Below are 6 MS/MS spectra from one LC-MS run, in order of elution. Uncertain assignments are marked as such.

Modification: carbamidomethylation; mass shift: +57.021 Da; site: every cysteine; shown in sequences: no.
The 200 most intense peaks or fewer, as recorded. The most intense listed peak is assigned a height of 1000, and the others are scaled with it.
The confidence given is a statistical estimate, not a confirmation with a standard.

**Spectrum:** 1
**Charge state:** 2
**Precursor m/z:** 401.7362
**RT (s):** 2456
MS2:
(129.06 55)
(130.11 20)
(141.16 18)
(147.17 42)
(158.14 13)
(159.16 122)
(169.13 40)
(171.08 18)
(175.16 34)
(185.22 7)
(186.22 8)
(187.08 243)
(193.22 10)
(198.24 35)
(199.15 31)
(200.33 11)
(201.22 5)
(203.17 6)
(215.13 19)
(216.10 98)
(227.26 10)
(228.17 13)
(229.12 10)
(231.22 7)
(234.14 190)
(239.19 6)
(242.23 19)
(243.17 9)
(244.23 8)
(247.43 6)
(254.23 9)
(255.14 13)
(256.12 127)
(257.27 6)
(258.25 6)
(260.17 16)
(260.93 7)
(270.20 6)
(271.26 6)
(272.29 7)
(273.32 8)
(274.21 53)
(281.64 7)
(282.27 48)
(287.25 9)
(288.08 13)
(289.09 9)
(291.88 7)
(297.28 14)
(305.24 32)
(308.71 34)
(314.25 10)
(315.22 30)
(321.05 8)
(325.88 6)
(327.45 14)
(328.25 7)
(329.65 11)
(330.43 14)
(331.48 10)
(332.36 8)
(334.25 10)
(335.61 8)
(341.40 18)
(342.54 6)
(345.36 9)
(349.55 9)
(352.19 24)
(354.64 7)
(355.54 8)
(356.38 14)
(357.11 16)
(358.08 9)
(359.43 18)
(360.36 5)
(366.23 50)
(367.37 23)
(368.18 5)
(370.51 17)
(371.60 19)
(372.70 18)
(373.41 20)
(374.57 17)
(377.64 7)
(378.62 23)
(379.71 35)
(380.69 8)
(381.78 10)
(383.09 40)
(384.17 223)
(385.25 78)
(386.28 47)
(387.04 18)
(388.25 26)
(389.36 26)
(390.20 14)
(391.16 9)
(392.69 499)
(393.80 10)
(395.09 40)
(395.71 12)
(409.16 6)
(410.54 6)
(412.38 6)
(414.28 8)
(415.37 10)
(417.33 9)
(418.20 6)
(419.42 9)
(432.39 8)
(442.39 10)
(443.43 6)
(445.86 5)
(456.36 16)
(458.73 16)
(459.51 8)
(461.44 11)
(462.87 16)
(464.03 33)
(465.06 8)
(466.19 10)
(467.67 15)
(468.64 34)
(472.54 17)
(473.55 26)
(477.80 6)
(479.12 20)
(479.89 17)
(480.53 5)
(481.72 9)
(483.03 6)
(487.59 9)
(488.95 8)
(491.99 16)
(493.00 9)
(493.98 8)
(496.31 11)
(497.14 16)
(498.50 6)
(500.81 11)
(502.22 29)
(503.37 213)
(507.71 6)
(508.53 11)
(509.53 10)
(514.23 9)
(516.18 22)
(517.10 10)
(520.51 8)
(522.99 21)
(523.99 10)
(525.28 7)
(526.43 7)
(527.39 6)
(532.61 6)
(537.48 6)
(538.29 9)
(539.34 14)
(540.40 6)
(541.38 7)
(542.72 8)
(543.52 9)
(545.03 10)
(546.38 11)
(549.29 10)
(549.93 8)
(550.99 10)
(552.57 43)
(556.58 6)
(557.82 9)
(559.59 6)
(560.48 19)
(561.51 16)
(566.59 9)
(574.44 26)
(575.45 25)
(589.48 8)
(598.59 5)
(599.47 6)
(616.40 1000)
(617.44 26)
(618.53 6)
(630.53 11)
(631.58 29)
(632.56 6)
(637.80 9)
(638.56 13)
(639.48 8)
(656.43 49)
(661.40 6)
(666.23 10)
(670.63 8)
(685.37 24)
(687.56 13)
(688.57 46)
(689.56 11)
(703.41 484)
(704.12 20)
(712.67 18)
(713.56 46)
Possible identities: no confident match

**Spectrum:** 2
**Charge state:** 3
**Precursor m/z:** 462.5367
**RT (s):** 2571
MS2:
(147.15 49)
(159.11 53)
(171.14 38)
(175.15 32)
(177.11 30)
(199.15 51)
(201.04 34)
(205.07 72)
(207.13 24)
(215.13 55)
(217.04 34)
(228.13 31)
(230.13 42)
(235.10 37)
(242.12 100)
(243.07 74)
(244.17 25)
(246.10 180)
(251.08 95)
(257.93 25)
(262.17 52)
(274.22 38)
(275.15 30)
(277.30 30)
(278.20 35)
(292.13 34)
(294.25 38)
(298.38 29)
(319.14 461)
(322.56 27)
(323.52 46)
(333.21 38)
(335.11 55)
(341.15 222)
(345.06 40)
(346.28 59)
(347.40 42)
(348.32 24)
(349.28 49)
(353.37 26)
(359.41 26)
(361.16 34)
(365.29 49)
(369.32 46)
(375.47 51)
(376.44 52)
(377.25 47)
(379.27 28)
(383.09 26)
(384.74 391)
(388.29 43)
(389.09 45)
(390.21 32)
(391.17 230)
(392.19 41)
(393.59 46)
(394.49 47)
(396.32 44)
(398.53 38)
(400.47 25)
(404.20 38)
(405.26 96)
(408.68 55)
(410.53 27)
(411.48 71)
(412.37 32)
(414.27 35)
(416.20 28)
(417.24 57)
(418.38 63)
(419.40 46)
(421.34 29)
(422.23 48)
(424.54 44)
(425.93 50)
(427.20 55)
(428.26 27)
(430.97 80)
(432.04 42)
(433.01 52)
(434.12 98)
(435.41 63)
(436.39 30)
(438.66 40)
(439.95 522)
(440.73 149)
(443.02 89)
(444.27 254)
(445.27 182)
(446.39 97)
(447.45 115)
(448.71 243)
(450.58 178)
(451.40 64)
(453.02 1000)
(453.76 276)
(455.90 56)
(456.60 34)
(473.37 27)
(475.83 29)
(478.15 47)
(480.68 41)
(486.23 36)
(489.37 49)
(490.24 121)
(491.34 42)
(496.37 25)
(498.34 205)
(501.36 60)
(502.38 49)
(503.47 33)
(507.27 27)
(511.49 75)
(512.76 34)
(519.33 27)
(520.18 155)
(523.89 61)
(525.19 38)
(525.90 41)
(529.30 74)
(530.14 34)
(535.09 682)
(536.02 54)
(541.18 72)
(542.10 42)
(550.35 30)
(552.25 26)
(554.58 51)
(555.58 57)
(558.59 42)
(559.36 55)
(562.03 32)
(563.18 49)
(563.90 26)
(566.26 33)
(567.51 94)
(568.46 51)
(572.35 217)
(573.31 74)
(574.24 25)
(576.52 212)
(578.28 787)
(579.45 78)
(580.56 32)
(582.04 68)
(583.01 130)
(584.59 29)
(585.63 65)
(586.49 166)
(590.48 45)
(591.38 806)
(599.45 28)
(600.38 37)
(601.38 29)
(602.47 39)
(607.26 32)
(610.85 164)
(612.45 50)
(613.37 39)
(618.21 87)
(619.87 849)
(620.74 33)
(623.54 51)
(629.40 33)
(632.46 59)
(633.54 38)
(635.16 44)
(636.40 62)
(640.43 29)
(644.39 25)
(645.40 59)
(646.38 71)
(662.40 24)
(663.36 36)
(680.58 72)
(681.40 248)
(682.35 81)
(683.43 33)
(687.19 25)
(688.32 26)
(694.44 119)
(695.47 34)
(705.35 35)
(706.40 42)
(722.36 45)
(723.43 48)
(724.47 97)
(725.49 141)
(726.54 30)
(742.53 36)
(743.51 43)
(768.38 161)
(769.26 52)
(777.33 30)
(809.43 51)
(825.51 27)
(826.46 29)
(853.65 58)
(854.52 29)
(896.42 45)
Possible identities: no peptide assigned

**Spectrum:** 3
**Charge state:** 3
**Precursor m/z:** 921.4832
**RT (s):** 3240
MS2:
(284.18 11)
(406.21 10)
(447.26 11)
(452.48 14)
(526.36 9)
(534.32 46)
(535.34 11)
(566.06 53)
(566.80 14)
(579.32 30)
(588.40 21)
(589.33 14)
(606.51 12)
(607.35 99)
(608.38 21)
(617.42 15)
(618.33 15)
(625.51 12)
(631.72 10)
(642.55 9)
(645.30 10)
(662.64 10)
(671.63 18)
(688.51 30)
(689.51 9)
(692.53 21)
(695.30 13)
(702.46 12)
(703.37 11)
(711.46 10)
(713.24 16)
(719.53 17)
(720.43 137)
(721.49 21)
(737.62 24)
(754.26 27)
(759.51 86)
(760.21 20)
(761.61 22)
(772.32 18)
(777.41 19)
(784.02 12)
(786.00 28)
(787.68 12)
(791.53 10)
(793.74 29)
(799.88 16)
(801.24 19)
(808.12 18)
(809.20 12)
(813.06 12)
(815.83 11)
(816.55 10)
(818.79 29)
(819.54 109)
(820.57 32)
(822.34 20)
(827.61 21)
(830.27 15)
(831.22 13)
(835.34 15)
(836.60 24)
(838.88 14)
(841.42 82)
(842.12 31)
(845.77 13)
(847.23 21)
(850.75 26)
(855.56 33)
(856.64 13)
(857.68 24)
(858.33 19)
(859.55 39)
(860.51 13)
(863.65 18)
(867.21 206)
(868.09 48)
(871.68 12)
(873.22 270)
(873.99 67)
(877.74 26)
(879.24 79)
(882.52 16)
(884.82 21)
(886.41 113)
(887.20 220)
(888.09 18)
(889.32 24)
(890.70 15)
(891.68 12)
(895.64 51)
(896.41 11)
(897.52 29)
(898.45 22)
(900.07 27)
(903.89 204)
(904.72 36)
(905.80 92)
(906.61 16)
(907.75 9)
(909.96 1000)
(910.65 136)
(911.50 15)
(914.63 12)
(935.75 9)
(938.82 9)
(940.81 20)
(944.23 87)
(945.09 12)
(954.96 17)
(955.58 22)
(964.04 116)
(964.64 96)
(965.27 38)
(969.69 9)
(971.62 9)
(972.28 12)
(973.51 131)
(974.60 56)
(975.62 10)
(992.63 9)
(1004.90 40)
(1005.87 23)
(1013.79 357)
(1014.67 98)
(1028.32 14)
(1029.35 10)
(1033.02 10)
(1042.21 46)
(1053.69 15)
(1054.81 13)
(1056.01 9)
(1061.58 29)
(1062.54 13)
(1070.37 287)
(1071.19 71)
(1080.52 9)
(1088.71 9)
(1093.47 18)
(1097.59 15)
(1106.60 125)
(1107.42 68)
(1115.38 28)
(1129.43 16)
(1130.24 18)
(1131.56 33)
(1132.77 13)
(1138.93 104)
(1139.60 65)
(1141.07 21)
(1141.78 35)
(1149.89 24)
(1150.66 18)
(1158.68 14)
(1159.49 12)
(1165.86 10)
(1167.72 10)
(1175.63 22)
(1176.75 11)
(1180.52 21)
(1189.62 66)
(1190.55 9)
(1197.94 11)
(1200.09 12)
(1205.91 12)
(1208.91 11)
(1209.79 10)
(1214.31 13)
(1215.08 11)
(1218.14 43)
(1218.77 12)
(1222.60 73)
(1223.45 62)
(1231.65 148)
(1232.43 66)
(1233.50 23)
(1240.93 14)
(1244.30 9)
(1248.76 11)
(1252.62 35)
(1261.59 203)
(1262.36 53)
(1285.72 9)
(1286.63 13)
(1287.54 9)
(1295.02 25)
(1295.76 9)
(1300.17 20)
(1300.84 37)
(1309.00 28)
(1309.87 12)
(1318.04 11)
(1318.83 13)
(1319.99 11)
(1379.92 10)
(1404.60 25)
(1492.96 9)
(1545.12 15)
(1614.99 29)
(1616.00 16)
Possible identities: unknown

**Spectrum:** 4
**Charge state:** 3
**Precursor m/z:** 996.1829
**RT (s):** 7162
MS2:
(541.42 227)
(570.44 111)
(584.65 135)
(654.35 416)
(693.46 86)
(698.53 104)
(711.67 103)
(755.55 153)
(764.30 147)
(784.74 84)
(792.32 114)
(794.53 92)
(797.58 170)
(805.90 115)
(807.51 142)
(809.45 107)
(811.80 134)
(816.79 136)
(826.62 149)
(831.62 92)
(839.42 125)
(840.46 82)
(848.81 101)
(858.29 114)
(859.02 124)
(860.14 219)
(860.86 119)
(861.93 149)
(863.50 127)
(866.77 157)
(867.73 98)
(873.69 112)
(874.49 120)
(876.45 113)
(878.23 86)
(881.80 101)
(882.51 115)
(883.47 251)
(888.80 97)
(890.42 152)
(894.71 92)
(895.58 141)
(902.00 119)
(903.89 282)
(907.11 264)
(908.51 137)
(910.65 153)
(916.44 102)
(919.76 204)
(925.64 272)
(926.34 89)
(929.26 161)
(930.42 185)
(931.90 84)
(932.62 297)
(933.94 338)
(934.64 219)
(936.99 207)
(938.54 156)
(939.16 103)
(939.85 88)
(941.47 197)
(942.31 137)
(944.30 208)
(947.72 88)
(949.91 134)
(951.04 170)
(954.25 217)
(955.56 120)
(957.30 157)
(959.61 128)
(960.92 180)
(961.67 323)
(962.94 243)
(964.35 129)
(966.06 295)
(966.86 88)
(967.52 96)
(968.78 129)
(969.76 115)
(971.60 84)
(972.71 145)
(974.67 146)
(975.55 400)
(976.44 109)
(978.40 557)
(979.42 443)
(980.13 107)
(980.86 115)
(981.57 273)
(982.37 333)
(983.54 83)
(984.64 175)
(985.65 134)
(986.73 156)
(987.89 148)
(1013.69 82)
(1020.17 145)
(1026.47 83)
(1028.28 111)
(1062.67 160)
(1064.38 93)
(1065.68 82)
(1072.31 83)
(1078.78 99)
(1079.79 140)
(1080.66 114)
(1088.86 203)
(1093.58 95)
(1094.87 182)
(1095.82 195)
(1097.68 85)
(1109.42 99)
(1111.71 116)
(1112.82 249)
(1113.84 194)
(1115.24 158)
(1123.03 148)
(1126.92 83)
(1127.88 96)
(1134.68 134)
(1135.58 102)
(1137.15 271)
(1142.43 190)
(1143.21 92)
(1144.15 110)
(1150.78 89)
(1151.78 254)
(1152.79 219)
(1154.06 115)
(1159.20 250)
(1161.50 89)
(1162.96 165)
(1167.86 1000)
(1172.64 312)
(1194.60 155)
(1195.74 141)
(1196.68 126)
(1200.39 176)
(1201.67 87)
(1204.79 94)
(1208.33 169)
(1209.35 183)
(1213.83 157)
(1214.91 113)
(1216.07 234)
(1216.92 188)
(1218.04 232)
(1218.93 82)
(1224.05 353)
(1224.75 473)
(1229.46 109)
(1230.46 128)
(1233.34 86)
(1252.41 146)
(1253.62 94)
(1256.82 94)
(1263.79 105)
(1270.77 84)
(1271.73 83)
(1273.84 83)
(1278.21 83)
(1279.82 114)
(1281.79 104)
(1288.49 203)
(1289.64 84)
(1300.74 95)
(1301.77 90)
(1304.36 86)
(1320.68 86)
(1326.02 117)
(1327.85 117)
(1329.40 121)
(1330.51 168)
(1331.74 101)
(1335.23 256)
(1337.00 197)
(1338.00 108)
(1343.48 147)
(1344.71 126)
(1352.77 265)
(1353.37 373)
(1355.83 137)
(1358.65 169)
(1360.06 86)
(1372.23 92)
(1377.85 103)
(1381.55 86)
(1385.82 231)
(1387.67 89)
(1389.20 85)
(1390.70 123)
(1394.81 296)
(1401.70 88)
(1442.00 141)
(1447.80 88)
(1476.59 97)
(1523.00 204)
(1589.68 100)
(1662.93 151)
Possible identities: no confident match

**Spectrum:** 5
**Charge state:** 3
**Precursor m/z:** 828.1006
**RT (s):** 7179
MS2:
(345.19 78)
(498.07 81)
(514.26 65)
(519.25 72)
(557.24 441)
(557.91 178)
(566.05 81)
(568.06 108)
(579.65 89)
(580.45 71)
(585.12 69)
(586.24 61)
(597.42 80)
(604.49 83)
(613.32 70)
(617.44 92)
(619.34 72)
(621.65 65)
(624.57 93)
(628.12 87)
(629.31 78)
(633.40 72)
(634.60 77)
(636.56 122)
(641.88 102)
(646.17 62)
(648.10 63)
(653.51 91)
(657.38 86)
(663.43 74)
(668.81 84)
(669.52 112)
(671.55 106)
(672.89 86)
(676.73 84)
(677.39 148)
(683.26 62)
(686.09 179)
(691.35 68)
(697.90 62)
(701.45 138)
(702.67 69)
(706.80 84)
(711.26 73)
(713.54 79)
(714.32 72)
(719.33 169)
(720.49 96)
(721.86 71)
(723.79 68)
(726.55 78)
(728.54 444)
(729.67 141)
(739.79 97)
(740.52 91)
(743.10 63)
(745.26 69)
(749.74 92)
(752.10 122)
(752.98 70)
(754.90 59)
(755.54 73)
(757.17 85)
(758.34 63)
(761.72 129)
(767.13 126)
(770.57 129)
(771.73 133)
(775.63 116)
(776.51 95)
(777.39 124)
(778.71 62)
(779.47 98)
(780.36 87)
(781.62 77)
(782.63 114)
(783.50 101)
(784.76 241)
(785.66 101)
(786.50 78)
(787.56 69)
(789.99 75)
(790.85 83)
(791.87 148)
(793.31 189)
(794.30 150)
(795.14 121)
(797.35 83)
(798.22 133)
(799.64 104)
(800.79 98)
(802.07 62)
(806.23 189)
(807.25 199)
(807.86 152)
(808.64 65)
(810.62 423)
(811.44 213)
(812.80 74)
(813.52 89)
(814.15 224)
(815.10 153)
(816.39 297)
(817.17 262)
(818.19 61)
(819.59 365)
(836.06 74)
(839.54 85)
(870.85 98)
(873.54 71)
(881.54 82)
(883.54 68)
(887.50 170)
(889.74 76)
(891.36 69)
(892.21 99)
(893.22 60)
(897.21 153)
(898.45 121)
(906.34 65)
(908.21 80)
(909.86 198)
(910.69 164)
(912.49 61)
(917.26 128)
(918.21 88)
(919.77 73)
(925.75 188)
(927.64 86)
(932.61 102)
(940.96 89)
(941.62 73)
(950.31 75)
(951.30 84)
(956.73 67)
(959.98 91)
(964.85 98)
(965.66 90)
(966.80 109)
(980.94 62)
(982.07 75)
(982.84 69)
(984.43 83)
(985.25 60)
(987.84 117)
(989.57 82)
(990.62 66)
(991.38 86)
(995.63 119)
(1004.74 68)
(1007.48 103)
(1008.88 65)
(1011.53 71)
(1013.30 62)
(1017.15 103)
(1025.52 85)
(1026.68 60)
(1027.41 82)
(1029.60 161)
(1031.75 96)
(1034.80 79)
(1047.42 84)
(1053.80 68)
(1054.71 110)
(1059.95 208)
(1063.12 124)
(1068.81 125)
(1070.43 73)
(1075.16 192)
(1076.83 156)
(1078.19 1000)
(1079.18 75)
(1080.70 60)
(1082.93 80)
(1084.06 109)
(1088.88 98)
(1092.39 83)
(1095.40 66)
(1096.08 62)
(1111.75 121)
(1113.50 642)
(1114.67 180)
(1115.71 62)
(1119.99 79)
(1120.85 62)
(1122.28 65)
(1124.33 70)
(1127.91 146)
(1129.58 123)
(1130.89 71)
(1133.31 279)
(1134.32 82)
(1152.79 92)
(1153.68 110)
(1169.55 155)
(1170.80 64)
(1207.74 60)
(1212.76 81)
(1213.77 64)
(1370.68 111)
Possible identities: not identified

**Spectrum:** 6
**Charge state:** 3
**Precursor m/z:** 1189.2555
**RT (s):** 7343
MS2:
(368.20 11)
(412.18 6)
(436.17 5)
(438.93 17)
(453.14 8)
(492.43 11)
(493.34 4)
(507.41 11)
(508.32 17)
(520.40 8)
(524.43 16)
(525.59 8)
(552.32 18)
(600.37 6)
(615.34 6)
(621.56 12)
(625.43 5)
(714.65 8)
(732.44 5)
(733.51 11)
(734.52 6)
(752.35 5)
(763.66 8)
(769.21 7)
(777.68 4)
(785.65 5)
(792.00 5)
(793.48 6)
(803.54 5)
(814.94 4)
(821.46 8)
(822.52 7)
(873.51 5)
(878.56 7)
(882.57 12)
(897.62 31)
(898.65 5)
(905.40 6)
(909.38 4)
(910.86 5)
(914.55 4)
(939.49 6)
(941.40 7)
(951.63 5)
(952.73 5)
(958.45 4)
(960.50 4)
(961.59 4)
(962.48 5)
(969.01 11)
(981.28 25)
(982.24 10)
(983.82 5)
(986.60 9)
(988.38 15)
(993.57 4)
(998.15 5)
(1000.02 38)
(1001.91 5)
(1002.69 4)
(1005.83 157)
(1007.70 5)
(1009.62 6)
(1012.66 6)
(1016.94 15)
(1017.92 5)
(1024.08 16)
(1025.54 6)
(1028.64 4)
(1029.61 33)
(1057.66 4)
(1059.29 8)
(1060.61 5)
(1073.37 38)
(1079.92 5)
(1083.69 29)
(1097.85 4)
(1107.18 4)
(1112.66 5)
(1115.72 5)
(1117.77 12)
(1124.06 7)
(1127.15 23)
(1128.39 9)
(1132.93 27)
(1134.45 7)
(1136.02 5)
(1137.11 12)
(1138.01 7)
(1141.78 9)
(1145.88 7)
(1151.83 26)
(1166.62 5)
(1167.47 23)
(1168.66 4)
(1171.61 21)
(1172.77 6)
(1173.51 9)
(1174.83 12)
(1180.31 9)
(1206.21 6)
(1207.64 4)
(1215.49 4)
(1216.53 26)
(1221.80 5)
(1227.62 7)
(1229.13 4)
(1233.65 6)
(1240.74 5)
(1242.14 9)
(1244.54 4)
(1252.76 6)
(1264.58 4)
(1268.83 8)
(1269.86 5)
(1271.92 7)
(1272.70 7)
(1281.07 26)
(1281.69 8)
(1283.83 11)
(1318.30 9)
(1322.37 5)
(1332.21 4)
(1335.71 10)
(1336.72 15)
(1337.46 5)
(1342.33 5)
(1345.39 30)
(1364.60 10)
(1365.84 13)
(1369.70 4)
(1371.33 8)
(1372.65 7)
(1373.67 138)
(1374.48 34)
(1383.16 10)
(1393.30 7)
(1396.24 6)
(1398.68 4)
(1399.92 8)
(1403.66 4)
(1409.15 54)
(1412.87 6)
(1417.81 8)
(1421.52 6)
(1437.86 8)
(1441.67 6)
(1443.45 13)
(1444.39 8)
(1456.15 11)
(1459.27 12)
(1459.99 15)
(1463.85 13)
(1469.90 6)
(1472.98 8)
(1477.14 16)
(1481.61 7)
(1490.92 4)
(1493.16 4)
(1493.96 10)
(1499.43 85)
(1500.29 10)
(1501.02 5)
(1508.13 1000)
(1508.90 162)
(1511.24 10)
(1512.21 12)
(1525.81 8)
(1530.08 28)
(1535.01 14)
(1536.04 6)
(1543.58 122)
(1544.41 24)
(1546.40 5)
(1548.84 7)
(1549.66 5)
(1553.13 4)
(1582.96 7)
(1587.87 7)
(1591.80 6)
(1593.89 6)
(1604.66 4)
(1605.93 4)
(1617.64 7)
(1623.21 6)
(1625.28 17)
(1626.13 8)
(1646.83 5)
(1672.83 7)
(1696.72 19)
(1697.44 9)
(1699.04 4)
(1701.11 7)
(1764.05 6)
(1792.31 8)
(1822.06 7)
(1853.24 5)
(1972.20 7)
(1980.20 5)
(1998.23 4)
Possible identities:
  LGFYAPTAGQEASQLSSQYALEKEDYILPGYR | high, 90%
Interpreted peaks: 1073.37: y(18) 2+, 1216.53: y(21) 2+, 1281.07: y(22) 2+, 1409.15: y(25) 2+, 1508.13: y(27) 2+, 1005.83: y(27) 3+, 1543.58: y(28) 2+, 1132.93: y(30) 3+, 1151.83: y(31) 3+, 1171.61: y(20)-H2O 2+

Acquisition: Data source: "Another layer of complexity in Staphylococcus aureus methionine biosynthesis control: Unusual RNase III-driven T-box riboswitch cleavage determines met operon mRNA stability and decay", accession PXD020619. The sample was obtained from Staphylococcus aureus subsp. aureus str. Newman. Experimental condition: strain: Newman; material: cells; medium: chemically defined medium without methionine; treatment: methionine addition after methionine deprivation; dose: 10 mM methionine; time: 60 min after methionine addition; method: Orbitrap Elite, label-free. For digestion, trypsin was used. Ions fragmented via CID. Low-resolution MS/MS; allow 0.5 m/z on fragment masses.